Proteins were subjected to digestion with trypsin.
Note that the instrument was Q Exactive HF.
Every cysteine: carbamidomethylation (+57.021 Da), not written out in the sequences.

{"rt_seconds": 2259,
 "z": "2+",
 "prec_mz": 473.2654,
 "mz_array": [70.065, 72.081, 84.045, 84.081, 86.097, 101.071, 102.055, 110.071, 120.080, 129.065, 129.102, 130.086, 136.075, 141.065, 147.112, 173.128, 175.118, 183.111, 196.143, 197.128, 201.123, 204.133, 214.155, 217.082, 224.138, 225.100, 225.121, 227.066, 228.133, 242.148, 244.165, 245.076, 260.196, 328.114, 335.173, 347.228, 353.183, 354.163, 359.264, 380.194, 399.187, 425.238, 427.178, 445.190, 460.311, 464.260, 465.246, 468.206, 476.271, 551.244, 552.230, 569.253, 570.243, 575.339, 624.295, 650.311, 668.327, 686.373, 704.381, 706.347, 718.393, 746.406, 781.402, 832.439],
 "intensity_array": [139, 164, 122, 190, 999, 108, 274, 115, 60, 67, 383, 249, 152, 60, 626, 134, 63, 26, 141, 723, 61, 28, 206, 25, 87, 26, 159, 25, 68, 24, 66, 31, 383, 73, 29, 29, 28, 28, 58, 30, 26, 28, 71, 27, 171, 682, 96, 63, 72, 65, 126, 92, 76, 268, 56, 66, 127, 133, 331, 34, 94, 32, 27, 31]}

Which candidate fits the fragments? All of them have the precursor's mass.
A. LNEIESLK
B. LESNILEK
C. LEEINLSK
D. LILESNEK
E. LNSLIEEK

Option A, LNEIESLK. Matching the b and y ions to the spectrum gives 7 for A, 2 for B, 3 for C, 2 for D and 4 for E.

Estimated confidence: 90%
Ion assignments:
- 147.112: y1
- 260.196: y2
- 347.228: y3
- 476.271: y4
- 718.393: y6
- 832.439: y7
- 228.133: b2
- 129.102: y1-H2O
- 130.086: y1-NH3
- 668.327: b6-H2O
- 781.402: b7-H2O
- 464.260: precursor-H2O²⁺
- 84.045: Imm-E-H2O
- 84.081: Imm-K-NH3
- 86.097: Imm-L/I
- 102.055: Imm-E
Probable co-eluting peptide: QLEDTVLK/2 at m/z 473.27, with b2 242.148, y3 359.264, y4 460.311, y5 575.339, y6 704.381